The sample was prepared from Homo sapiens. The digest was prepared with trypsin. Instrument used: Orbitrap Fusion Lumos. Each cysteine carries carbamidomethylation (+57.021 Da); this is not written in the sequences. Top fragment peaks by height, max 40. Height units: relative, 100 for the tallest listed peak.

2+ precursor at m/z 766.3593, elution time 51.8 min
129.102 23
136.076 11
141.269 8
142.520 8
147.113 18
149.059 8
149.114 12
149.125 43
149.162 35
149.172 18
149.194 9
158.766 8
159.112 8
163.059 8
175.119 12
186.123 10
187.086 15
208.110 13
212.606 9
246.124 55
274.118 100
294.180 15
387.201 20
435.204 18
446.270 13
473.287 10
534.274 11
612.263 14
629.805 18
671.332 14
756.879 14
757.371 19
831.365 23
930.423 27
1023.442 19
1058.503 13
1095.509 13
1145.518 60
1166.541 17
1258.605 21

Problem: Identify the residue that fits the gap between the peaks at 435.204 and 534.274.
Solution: A residue mass of 99.068, that of valine (V), matches the observed gap of 99.070.

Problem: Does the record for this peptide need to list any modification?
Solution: None.

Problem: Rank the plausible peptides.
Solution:
* SWLSQVCHVCQK - 0.99

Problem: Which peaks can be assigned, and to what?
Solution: 147.113 y1; 435.204 y3; 534.274 y4; 671.332 y5; 831.365 y6; 930.423 y7; 1058.503 y8; 1145.518 y9; 1258.605 y10; 629.805 y10²⁺; 274.118 b2; 387.201 b3; 129.102 y1-H2O; 246.124 a2

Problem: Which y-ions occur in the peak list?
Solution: y1, y3, y4, y5, y6, y7, y8, y9 and y10.